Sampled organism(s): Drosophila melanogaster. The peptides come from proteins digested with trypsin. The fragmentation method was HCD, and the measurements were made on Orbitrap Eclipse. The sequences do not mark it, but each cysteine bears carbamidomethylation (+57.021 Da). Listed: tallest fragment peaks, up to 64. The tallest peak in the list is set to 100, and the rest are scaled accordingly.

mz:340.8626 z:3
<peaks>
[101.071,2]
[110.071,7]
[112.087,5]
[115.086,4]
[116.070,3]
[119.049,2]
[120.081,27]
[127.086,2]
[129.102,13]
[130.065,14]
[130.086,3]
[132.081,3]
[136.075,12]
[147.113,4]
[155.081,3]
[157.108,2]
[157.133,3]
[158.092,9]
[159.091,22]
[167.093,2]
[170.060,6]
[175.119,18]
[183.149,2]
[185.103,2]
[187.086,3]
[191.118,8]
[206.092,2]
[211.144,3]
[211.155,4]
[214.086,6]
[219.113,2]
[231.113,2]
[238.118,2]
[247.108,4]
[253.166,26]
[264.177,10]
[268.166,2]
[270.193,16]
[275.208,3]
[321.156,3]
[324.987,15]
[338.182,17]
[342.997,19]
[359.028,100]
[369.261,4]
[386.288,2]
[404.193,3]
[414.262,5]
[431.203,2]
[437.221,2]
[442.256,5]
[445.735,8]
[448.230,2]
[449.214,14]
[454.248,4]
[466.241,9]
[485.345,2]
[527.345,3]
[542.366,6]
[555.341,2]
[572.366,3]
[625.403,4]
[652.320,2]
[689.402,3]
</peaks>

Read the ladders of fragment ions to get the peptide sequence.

Precursor record: m/z 340.8626 | charge 3+ | neutral mass 1019.566 Da.

We read the y series from the C-terminus, starting from water plus a proton (19.018):
y1 175.119: +156.101 = R
y2 338.182: +163.063 = Y
y3 466.241: +128.059 = Q
y4 652.320: +186.079 = W
Gap from the last y ion to MH+: 368.25 = a gap (residues unknown)

With a proton (1.007) as the starting point, the b ladder from the N-terminus reads:
b2 270.193: +269.186 = a gap, perhaps L/I + R
b3 369.261: +99.068 = V
b4 555.341: +186.080 = W
What remains between the final b ion and the whole peptide (MH+, less water)? 447.22 = a gap (residues unknown)

So far the sequence reads {269.186}VWQYR, with masses in place of the unread parts.

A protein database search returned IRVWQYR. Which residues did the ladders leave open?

Gap 269.186 -> IR (269.185)
Peptide mass: 1019.566 Da (calculated).

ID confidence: high
Ions assigned: b2-NH3 253.166, immonium W 159.091, y1 175.119, y2 338.182, b2 270.193, y3-NH3 449.214, immonium Y 136.075, y3 466.241, y1-NH3 158.092, y6-NH3²⁺ 445.735, RVW internal 442.256, immonium R-NH3 112.087, y6²⁺ 454.248, b3 369.261, y2-NH3 321.156, a4 527.345, b4 555.341, b2-NH3²⁺ 127.086, y1-H2O 157.108, immonium Q 101.071, y4 652.320, y3-H2O 448.230